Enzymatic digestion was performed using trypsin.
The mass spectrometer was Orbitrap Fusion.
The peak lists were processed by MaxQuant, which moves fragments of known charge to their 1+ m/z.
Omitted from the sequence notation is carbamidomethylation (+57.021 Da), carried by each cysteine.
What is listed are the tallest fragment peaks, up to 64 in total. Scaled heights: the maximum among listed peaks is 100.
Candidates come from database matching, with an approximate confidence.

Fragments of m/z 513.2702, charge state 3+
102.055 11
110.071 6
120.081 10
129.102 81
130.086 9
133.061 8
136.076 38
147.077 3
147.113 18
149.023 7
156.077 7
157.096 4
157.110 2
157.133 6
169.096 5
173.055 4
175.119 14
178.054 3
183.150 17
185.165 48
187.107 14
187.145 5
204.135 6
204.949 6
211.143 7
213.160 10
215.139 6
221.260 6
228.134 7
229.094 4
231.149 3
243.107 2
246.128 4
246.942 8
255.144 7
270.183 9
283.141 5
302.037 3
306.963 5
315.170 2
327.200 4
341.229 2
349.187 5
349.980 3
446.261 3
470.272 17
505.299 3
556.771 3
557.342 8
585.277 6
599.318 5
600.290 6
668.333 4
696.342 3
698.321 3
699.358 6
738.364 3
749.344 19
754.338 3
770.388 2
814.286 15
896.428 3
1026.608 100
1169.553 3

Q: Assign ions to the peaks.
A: 147.11 = y1 +K, 349.19 = y3 +MA, 600.29 = y5 +NH, 699.36 = y6 +V, 770.39 = y7 +A, 556.77 = y12(2+), 1169.55 = y13 +G, 585.28 = y13(2+), 213.16 = b2 +VI, 270.18 = b3 +G, 696.34 = b16(2+), 129.10 = y1-H2O, 130.09 = y1-NH3, 185.17 = a2, 229.09 = int GGN, 243.11 = int GNA, 327.20 = int IGVG, 110.07 = H immonium

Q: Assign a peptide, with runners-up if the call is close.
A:
1. VIGVGGGGGNAVNHMAK: 0.99

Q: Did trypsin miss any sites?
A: None were missed.

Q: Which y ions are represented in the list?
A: y1, y3, y5, y6, y7, y12 and y13.

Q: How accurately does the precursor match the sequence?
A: Theoretical m/z = 513.2683, thus error = +3.7 ppm.